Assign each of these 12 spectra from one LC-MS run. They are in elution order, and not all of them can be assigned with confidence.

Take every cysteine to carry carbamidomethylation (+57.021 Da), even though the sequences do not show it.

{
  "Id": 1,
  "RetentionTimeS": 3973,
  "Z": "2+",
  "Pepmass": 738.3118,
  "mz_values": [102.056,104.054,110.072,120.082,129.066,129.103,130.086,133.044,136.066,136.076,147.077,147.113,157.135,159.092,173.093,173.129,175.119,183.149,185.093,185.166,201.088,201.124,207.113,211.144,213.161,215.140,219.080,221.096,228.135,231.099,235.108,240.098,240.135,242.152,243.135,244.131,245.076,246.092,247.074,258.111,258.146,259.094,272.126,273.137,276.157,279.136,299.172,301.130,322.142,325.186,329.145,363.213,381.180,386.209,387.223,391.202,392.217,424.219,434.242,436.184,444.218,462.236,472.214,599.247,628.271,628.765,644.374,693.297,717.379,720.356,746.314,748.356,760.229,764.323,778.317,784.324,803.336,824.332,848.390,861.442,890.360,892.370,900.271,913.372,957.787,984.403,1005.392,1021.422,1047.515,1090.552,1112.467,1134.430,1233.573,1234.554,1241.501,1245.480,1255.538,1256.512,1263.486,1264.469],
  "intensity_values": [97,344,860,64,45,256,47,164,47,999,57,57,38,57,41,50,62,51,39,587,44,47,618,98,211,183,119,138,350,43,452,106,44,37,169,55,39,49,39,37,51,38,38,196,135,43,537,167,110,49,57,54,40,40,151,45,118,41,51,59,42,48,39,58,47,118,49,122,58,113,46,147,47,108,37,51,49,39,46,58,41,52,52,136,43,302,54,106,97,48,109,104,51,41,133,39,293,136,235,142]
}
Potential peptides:
1) YAEQAERYEDMA - 0.99
Formula: C62H90N16O24S | Explained intensity: 31% | Cleavages seen: 7 of 11 | Taxon: Nematostella vectensis | Neutral mass: 1474.609 Da
Marked peaks:
| m/z | ion |
|---|---|
| 102.056 | imm E |
| 104.054 | imm M |
| 136.076 | imm Y |
| 207.113 | a2 |
| 221.096 | y2 |
| 235.108 | b2 |
| 329.145 | internal-AEQ |
| 628.271 | b10^2+ |
| 784.324 | y6 |
| 848.390 | b7 |
| 913.372 | y7 |
| 984.403 | y8 |
| 1112.467 | y9 |
| 1241.501 | y10 |
| 1255.538 | b10 |

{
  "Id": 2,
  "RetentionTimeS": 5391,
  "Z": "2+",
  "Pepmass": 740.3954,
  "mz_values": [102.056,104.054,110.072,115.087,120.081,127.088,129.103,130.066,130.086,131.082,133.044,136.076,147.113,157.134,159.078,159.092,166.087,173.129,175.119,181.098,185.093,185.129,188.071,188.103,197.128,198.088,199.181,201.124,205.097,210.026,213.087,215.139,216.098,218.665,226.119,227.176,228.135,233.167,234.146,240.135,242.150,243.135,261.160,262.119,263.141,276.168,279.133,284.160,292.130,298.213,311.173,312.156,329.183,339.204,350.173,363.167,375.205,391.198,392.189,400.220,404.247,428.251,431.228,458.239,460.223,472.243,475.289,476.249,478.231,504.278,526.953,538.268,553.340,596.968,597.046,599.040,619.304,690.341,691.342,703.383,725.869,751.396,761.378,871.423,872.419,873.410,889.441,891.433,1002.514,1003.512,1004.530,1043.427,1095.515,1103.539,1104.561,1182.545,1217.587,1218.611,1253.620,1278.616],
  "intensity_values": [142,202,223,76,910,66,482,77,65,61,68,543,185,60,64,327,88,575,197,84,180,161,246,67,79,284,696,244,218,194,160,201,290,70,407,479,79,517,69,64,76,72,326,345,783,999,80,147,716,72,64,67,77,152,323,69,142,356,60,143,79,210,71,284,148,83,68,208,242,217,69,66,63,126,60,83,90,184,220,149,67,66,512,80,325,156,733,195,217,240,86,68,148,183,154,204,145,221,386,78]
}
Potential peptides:
1) IIASGTGEFEAGISK - 0.80
Neutral mass: 1478.776 Da
Marked peaks:
| m/z | ion |
|---|---|
| 102.056 | imm E |
| 120.081 | imm F |
| 129.103 | y1-18 |
| 130.086 | y1-17 |
| 147.113 | y1 |
| 199.181 | a2 |
| 227.176 | b2 |
| 234.146 | y2 |
| 298.213 | b3 |
| 404.247 | y4 |
| 460.223 | y9-18^2+ |
| 475.289 | y5 |
| 751.396 | y7 |
| 1095.515 | y11 |
| 1182.545 | y12 |
| 1253.620 | y13 |

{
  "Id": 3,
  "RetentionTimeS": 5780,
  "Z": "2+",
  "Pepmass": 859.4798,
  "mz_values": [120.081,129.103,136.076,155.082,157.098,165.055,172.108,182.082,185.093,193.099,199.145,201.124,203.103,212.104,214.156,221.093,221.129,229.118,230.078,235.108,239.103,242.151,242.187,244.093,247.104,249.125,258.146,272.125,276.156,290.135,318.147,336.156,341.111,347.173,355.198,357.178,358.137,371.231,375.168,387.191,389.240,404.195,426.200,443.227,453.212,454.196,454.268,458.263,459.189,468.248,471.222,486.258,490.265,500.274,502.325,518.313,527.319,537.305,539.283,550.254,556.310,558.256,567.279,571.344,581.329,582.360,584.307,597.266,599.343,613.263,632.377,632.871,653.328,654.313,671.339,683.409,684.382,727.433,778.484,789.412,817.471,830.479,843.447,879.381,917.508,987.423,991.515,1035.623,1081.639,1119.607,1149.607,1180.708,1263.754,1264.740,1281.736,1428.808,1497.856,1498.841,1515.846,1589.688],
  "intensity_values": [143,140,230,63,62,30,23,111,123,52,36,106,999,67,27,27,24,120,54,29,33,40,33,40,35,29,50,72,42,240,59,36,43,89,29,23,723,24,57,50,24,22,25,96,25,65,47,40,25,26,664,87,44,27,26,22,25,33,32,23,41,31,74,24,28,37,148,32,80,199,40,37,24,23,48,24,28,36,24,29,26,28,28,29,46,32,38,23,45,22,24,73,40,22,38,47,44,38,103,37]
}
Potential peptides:
1) VETGVLKPGTVVTFSPS - 0.99
Formula: C78H128N18O25 | Explained intensity: 41% | Cleavages seen: 10 of 16 | Neutral mass: 1716.945 Da
Marked peaks:
| m/z | ion |
|---|---|
| 120.081 | imm F |
| 185.093 | y2-18 |
| 201.124 | a2 |
| 203.103 | y2 |
| 229.118 | b2 |
| 258.146 | internal-TGV |
| 272.125 | y3-18 |
| 290.135 | y3 |
| 318.147 | internal-TFS-18 |
| 336.156 | internal-TFS |
| 355.198 | internal-PGTV |
| 371.231 | internal-TGVL |
| 387.191 | b4 |
| 454.268 | internal-PGTVV |
| 458.263 | a5 |
| 468.248 | b5-18 |
| 486.258 | b5 |
| 571.344 | a6 |
| 581.329 | b6-18 |
| 599.343 | b6 |
| 632.377 | b13-18^2+ |
| 632.871 | b13-17^2+ |
| 727.433 | b7 |
| 991.515 | y10 |
| 1081.639 | b11 |
| 1119.607 | y11 |
| 1180.708 | b12 |
| 1263.754 | b13-18 |
| 1264.740 | b13-17 |
| 1281.736 | b13 |
| 1428.808 | b14 |
| 1497.856 | b15-18 |
| 1498.841 | b15-17 |
| 1515.846 | b15 |

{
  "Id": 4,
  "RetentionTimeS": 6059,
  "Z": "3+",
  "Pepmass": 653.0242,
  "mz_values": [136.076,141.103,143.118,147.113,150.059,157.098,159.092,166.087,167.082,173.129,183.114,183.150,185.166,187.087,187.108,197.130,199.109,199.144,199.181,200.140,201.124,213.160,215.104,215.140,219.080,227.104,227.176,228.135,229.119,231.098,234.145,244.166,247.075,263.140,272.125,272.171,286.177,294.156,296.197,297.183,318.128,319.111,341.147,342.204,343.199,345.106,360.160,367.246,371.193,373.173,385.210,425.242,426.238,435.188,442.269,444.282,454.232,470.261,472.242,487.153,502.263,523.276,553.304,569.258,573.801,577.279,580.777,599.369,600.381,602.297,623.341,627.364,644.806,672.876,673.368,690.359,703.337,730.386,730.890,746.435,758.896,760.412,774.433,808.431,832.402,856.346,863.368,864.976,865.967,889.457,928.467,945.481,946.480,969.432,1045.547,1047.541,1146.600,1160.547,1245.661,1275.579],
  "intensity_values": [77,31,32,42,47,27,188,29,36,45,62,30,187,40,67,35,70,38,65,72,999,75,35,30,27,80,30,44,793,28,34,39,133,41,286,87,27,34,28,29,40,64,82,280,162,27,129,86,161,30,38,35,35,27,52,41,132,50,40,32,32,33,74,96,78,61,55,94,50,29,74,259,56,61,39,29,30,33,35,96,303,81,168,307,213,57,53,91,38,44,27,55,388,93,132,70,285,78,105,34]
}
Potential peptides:
1) DIALGDLITVGQ[Deamidated]CRPLSK - 0.65
2) DILAGDLITVGQ[Deamidated]CRPLSK - 0.35
Neutral mass: 1956.051 Da
Marked peaks for the leading candidate:
| m/z | ion |
|---|---|
| 147.113 | y1 |
| 201.124 | a2 |
| 229.119 | b2 |
| 234.145 | y2 |
| 342.204 | internal-DLI |
| 367.246 | internal-RPL |
| 442.269 | a5 |
| 444.282 | y4 |
| 470.261 | b5 |
| 523.276 | y9^2+ |
| 553.304 | y15^3+ |
| 573.801 | y10^2+ |
| 600.381 | y5 |
| 760.412 | y6 |
| 864.976 | y16^2+ |
| 889.457 | y7 |
| 928.467 | y8-18 |
| 946.480 | y8 |
| 1045.547 | y9 |
| 1146.600 | y10 |

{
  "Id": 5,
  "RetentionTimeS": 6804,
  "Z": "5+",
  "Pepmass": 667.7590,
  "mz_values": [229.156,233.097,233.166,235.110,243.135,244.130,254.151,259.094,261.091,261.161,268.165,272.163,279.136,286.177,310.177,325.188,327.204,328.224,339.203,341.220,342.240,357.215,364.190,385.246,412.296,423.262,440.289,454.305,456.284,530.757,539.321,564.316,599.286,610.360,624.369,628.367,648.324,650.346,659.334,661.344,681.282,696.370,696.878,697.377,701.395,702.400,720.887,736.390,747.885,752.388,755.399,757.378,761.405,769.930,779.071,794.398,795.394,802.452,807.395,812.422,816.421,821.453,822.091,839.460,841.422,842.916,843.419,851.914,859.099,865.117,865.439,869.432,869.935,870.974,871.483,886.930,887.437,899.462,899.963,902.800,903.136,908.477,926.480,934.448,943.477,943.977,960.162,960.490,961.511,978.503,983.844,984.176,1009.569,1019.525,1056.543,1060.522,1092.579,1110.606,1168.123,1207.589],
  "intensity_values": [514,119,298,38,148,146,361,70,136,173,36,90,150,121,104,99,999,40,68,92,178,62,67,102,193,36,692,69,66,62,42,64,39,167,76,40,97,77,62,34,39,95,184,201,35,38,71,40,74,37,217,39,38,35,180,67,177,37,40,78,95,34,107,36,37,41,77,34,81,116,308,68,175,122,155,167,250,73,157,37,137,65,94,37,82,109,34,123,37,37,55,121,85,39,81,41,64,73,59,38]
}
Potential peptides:
1) ATVIATAIEEAGGLDKIELLQHHQNEEIYK selected as M+1 - 0.98
Formula: C147H237N39O49 | Explained intensity: 26% | Cleavages seen: 15 of 29 | Taxon: Nematostella vectensis | Neutral mass: 3333.759 Da (M+1 peak)
Marked peaks:
| m/z | ion |
|---|---|
| 244.130 | internal-ATA |
| 254.151 | b3-18 |
| 268.165 | internal-IAT-18 |
| 272.163 | b3 |
| 286.177 | internal-IAT |
| 310.177 | y2 |
| 357.215 | internal-LDK |
| 385.246 | b4 |
| 423.262 | y3 |
| 456.284 | b5 |
| 530.757 | y8^2+ |
| 539.321 | b6-18 |
| 599.286 | y9^2+ |
| 610.360 | b7-18 |
| 628.367 | b7 |
| 736.390 | y18^3+ |
| 755.399 | y19^3+ |
| 779.071 | y20^3+ |
| 795.394 | y6 |
| 822.091 | y21^3+ |
| 902.800 | y23^3+ |
| 903.136 | y23^3+ isotope |
| 926.480 | y24^3+ |
| 960.162 | y25^3+ |
| 960.490 | y25^3+ isotope |
| 961.511 | y15^2+ |
| 983.844 | y26^3+ |
| 984.176 | y26^3+ isotope |
| 1060.522 | y8 |
| 1168.123 | y20^2+ |

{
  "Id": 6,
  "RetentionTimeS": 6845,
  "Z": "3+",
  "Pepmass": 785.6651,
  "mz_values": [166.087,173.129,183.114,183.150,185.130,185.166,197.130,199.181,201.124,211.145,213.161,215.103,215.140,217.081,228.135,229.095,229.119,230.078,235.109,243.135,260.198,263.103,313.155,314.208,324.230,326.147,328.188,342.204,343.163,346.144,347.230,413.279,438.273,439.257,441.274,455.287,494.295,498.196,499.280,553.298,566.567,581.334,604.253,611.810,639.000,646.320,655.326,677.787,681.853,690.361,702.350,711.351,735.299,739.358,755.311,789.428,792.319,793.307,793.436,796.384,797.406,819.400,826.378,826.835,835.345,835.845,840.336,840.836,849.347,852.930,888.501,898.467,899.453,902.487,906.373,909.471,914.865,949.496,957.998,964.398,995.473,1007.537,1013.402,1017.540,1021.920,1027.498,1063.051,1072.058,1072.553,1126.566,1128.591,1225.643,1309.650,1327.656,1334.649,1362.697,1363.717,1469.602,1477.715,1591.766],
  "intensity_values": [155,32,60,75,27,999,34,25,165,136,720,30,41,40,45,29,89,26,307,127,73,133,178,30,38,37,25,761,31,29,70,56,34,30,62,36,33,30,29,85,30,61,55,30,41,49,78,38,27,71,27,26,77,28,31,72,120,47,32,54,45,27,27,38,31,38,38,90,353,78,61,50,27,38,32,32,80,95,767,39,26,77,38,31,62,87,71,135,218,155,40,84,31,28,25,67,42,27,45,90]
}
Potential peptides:
1) STHGDTHLGGEDFDNNMVDFF - 0.99
Formula: C101H139N27O37S | Explained intensity: 16% | Cleavages seen: 11 of 20 | Taxon: Nematostella vectensis | Neutral mass: 2353.973 Da
Marked peaks:
| m/z | ion |
|---|---|
| 166.087 | y1 |
| 313.155 | y2 |
| 326.147 | b3 |
| 498.196 | b5 |
| 604.253 | b12^2+ |
| 677.787 | b13^2+ |
| 735.299 | b14^2+ |
| 755.311 | y6-17 |
| 792.319 | b15^2+ |
| 840.336 | b16-18^2+ |
| 840.836 | b16-17^2+ |
| 849.347 | b16^2+ |
| 914.865 | b17^2+ |
| 964.398 | b18^2+ |
| 1013.402 | b19-17^2+ |
| 1021.920 | b19^2+ |
| 1469.602 | b14 |

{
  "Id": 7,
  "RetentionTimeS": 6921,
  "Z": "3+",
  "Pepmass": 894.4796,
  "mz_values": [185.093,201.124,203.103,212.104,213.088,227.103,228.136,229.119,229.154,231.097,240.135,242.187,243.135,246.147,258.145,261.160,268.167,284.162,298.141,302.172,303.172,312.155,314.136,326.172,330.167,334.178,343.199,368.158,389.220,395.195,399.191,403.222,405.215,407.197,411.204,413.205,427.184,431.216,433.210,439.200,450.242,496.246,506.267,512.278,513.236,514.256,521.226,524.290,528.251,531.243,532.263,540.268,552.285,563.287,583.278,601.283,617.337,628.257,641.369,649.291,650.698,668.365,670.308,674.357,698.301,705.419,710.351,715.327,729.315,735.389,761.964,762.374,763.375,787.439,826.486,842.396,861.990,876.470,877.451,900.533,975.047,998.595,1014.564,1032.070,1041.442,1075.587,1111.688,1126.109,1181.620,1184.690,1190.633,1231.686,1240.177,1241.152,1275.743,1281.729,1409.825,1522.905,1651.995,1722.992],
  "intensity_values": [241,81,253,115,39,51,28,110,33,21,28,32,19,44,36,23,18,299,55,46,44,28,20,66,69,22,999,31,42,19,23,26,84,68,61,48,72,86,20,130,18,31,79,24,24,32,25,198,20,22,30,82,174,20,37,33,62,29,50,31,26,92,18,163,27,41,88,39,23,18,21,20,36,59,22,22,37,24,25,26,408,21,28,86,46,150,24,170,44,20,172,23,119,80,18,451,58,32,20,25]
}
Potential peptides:
1) TTVETSNPEAELKPGLNLLGPIMEK - 0.99
Formula: C117H197N29O40S | Explained intensity: 60% | Cleavages seen: 18 of 24 | Taxon: Nematostella vectensis | Neutral mass: 2680.417 Da
Marked peaks:
| m/z | ion |
|---|---|
| 185.093 | b2-18 |
| 201.124 | internal-TV |
| 203.103 | b2 |
| 212.104 | internal-NP |
| 213.088 | internal-ET-18 |
| 227.103 | internal-PE |
| 228.136 | internal-LN |
| 229.119 | internal-VE |
| 231.097 | internal-ET |
| 242.187 | internal-LK |
| 243.135 | internal-EL |
| 258.145 | y2-18 |
| 268.167 | internal-PGL |
| 284.162 | b3-18 |
| 298.141 | internal-PEA |
| 302.172 | b3 |
| 312.155 | internal-TVE-18 |
| 330.167 | internal-TVE |
| 403.222 | a4 |
| 407.197 | y3 |
| 413.205 | b4-18 |
| 427.184 | internal-PEAE |
| 431.216 | b4 |
| 514.256 | b5-18 |
| 532.263 | b5 |
| 540.268 | internal-PEAEL |
| 601.283 | b6-18 |
| 617.337 | y5 |
| 641.369 | y12^2+ |
| 668.365 | internal-PEAELK |
| 674.357 | y6 |
| 705.419 | y13^2+ |
| 715.327 | b7-18 |
| 761.964 | y14^2+ |
| 787.439 | y7 |
| 826.486 | y15^2+ |
| 861.990 | y16^2+ |
| 900.533 | y8 |
| 975.047 | y18^2+ |
| 1014.564 | y9 |
| 1032.070 | y19^2+ |
| 1075.587 | y20^2+ |
| 1126.109 | y21^2+ |
| 1181.620 | y22-18^2+ |
| 1184.690 | y11 |
| 1190.633 | y22^2+ |
| 1240.177 | y23^2+ |
| 1281.729 | y12 |
| 1409.825 | y13 |
| 1522.905 | y14 |
| 1722.992 | y16 |

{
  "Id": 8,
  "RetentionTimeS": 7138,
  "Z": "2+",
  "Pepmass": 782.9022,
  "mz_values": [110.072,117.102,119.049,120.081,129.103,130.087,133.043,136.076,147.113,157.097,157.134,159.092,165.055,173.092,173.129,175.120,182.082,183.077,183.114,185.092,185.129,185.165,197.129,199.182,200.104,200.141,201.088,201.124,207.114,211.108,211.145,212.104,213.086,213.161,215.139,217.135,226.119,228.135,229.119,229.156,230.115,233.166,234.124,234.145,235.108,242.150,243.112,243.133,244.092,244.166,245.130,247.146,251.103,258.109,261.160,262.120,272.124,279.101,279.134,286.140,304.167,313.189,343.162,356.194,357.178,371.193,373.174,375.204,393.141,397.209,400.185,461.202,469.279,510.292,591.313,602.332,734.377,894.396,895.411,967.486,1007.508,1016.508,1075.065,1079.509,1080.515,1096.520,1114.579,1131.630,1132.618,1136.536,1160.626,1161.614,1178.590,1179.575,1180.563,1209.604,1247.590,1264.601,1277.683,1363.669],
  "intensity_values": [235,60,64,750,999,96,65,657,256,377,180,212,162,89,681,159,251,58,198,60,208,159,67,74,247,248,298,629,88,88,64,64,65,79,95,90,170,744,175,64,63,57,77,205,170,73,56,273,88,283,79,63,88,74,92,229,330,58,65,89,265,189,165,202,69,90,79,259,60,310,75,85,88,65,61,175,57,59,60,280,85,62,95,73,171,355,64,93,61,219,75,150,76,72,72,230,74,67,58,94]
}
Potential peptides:
1) EAAIVDM[Oxidation]VLETMPK selected as M+2 - 0.40
2) EAAIVDMVLETM[Oxidation]PK selected as M+2 - 0.20
Neutral mass: 1563.790 Da (M+2 peak)
Marked peaks for the leading candidate:
| m/z | ion |
|---|---|
| 129.103 | y1-18 |
| 130.087 | y1-17 |
| 147.113 | y1 |
| 173.092 | a2 |
| 183.077 | b2-18 |
| 201.088 | b2 |
| 244.166 | y2 |
| 272.124 | b3 |
| 375.204 | y3 |
| 1079.509 | y9 |
| 1080.515 | y9 isotope |
| 1114.579 | y10-64 |
| 1178.590 | y10 |

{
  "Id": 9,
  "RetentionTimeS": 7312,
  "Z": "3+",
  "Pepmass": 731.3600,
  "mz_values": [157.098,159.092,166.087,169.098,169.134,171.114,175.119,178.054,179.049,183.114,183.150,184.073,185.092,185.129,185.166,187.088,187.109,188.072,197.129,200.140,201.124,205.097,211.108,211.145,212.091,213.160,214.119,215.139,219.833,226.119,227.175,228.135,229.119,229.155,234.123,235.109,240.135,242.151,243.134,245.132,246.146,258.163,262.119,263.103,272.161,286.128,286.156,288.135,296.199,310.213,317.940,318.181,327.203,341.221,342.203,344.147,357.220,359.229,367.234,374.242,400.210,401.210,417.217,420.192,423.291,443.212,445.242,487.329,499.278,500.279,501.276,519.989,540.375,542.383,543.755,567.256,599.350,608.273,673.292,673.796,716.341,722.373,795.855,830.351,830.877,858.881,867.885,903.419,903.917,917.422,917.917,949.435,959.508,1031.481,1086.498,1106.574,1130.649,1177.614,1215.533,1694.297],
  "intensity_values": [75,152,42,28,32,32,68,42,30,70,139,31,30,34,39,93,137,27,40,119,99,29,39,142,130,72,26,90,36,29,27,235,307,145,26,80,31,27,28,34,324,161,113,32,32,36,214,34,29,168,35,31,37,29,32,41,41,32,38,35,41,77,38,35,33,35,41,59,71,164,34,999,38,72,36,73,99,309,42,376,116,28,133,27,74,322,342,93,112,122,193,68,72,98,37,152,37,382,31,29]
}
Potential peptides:
1) TREGNDLYHEMIMSGVINL - 0.99
Formula: C93H150N26O31S2 | Explained intensity: 36% | Cleavages seen: 10 of 18 | Taxon: Nematostella vectensis | Neutral mass: 2191.058 Da
Marked peaks:
| m/z | ion |
|---|---|
| 228.135 | y2-18 |
| 229.119 | y2-17 |
| 246.146 | y2 |
| 327.203 | internal-VIN |
| 341.221 | y3-18 |
| 342.203 | y3-17 |
| 359.229 | y3 |
| 543.755 | b9^2+ |
| 608.273 | b10^2+ |
| 673.292 | b6 |
| 673.796 | b11^2+ |
| 795.855 | b13^2+ |
| 858.881 | b15-18^2+ |
| 867.885 | b15^2+ |
| 903.419 | y16^2+ |
| 903.917 | y16^2+ isotope |
| 917.422 | b16^2+ |
| 917.917 | b16^2+ isotope |
| 949.435 | b8 |
| 959.508 | y9-18 |
| 1086.498 | b9 |
| 1106.574 | y10 |
| 1215.533 | b10 |

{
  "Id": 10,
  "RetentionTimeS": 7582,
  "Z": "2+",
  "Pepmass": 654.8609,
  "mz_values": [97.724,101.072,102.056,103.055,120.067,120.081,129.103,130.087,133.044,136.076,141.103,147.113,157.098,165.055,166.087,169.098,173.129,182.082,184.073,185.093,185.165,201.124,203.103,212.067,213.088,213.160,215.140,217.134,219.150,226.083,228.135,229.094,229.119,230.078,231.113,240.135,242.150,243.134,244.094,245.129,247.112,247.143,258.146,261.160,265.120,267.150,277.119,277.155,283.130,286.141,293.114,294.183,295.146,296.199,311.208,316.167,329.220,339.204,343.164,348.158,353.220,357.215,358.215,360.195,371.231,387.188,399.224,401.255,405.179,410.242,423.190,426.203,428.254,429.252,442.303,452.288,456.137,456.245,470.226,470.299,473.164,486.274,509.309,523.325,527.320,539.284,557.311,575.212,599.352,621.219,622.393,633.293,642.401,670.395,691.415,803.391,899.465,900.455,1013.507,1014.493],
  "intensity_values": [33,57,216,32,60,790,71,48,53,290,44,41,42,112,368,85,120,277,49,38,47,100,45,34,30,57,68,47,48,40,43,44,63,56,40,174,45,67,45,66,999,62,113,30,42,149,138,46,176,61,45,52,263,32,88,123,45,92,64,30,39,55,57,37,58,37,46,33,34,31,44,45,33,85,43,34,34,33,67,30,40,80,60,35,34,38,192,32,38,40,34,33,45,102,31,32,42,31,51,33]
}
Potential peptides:
1) VGTVIGIDLGTTY - 0.99
Formula: C59H97N13O20 | Explained intensity: 19% | Cleavages seen: 7 of 12 | Taxon: Nematostella vectensis | Neutral mass: 1307.707 Da
Marked peaks:
| m/z | ion |
|---|---|
| 129.103 | a2 |
| 136.076 | imm Y |
| 157.098 | b2 |
| 182.082 | y1 |
| 240.135 | b3-18 |
| 258.146 | b3 |
| 265.120 | y2-18 |
| 283.130 | y2 |
| 329.220 | a4 |
| 339.204 | b4-18 |
| 357.215 | b4 |
| 423.190 | y4-18 |
| 442.303 | a5 |
| 452.288 | b5-18 |
| 470.299 | b5 |
| 509.309 | b6-18 |
| 527.320 | b6 |
| 622.393 | b7-18 |

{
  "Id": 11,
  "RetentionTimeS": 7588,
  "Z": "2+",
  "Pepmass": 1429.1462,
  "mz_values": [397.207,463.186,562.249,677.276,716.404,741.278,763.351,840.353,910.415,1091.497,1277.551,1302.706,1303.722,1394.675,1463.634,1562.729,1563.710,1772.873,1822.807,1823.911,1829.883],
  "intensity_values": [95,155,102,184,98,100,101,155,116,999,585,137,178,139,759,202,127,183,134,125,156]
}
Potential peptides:
1) FGEEVDYSTGPIVWGEPGTNGQHAFY - 0.90
Formula: C131H177N31O42 | Explained intensity: 75% | Cleavages seen: 10 of 25 | Taxon: Nematostella vectensis | Neutral mass: 2856.278 Da
Marked peaks:
| m/z | ion |
|---|---|
| 463.186 | b4 |
| 562.249 | b5 |
| 677.276 | b6 |
| 840.353 | b7 |
| 1091.497 | y10 |
| 1277.551 | y12 |
| 1394.675 | b13 |
| 1463.634 | y13 |
| 1562.729 | y14 |
| 1772.873 | y16 |
| 1829.883 | y17 |

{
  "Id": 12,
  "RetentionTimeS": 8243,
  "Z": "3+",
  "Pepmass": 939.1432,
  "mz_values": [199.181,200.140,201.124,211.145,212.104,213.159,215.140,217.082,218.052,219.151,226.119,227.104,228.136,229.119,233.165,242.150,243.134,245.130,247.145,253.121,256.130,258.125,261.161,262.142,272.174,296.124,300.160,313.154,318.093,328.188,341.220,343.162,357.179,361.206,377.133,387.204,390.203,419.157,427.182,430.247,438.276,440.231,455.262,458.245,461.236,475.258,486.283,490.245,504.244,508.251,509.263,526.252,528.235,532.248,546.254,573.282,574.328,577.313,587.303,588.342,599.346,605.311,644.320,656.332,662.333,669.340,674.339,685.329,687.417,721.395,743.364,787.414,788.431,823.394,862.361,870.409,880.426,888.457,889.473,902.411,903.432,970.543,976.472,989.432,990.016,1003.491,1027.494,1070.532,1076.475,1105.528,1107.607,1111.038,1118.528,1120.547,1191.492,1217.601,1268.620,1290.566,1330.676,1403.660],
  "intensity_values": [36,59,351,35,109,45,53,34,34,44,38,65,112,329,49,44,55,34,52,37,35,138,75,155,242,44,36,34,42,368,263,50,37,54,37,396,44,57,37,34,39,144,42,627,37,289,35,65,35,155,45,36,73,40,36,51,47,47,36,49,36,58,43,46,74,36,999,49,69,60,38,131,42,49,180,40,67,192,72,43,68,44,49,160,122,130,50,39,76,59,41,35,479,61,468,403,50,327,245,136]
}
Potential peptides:
1) SIWAFGPENTGPNILVDDTLPSEVDK selected as M+1 - 0.90
Formula: C126H192N30O43 | Explained intensity: 59% | Cleavages seen: 15 of 25 | Taxon: Nematostella vectensis | Neutral mass: 2814.408 Da (M+1 peak)
Marked peaks:
| m/z | ion |
|---|---|
| 200.140 | internal-NI-28 |
| 201.124 | b2 |
| 211.145 | internal-LP |
| 212.104 | internal-PN |
| 213.159 | internal-LV |
| 215.140 | internal-TL |
| 217.082 | internal-DT |
| 227.104 | internal-PE |
| 228.136 | internal-NI |
| 229.119 | internal-EV |
| 256.130 | internal-TGP |
| 258.125 | internal-WA |
| 262.142 | y2 |
| 328.188 | internal-LVD |
| 341.220 | internal-NIL |
| 361.206 | y3 |
| 387.204 | b3 |
| 430.247 | a4 |
| 438.276 | internal-PNIL |
| 440.231 | b4-18 |
| 458.245 | b4 |
| 490.245 | y4 |
| 528.235 | internal-PSEVD |
| 577.313 | a5 |
| 587.303 | b5-18 |
| 605.311 | b5 |
| 644.320 | b6-18 |
| 656.332 | y6-18 |
| 662.333 | b6 |
| 674.339 | y6 |
| 787.414 | y7 |
| 870.409 | b8-18 |
| 888.457 | y8 |
| 1003.491 | y9 |
| 1105.528 | y21^2+ |
| 1118.528 | y10 |
| 1217.601 | y11 |
| 1330.676 | y12 |

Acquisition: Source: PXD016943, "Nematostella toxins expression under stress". The material is from Nematostella vectensis. The sample: material: whole polyps (3 females pooled); strain: North Carolina population; treatment: control (20 °C, normal conditions). Digestion enzyme: trypsin. Peptides were fragmented with HCD and the spectra were recorded on Q Exactive.